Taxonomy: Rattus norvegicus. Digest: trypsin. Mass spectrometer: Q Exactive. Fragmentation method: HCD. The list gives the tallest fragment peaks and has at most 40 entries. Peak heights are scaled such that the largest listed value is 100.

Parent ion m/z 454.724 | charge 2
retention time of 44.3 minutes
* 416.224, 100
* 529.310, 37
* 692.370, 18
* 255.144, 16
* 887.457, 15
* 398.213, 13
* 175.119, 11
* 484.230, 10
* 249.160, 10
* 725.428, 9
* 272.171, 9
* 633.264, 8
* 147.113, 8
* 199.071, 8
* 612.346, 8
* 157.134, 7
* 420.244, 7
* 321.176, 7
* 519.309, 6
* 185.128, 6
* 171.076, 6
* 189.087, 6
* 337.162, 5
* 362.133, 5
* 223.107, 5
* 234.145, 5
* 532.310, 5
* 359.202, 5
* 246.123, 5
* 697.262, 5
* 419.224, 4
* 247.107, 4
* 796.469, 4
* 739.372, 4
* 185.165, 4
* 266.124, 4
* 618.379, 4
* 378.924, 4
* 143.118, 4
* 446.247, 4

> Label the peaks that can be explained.
y1 +R (175.119) | y2 +P (272.171) | y3 +S (359.202) | y4 +G (416.224) | y5 +I (529.310) | y6 +Y (692.370) | y2-NH3 (255.144) | y4-H2O (398.213) | b2-H2O (199.071) | b3-H2O (362.133) | a2 (189.087)

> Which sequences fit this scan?
ESYIGSPR
Assignment confidence: 0.90

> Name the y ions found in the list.
y1, y2, y3, y4, y5 and y6.

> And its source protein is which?
Similar to SUN2 (Predicted), isoform CRA_a (Sun2, A6HST7), residues 77 to 84; the same sequence is also encoded elsewhere (other genes: 1).